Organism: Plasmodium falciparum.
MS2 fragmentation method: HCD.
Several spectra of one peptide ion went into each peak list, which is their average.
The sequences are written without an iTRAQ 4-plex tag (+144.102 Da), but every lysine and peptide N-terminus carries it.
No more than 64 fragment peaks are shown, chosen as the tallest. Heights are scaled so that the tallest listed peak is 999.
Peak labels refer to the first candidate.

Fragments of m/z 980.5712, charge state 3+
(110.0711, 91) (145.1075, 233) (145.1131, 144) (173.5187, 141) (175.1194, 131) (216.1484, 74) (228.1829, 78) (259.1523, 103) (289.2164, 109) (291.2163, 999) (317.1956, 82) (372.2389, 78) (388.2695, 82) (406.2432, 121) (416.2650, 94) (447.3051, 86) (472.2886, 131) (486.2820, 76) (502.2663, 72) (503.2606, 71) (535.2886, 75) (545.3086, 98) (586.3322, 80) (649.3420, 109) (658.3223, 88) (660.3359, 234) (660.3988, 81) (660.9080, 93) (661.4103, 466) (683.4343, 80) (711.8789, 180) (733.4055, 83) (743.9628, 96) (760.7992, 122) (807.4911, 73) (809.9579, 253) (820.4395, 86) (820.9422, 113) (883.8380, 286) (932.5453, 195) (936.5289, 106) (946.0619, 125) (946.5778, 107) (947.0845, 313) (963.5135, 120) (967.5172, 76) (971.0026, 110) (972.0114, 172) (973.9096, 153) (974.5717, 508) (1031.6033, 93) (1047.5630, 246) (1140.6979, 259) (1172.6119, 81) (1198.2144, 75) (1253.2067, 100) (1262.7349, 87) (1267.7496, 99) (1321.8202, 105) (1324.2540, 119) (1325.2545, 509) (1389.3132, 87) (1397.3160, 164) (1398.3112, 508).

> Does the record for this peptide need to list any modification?
Modifications to report: none.

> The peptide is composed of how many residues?
It contains 18 residues.

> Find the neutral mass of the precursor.
The value is 2938.692 Da, the product of (m/z − 1.00728) and 3.

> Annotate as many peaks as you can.
291.2163 = y1 | 406.2432 = y2 | 535.2886 = y3 | 807.4911 = y4 | 936.5289 = y5 | 1321.8202 = y7 | 661.4103 = y7²⁺ | 947.0845 = y11²⁺ | 1140.6979 = y13²⁺ | 1198.2144 = y14²⁺ | 1262.7349 = y15²⁺ | 216.1484 = b1 | 317.1956 = b2 | 416.2650 = b3 | 545.3086 = b4 | 660.3359 = b5 | 932.5453 = b6 | 1047.5630 = b7 | 809.9579 = b11²⁺ | 946.0619 = b12²⁺ | 1267.7496 = b16²⁺ | 1325.2545 = b17²⁺ | 1031.6033 = y6-H2O | 388.2695 = a3 | 974.5717 = parent-H2O³⁺ | 503.2606 = int. DKD | 145.1075 = whole tag | 946.5778 = b12²⁺+i

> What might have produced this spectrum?
  ATVEDKDKLADKIEKEDK 99%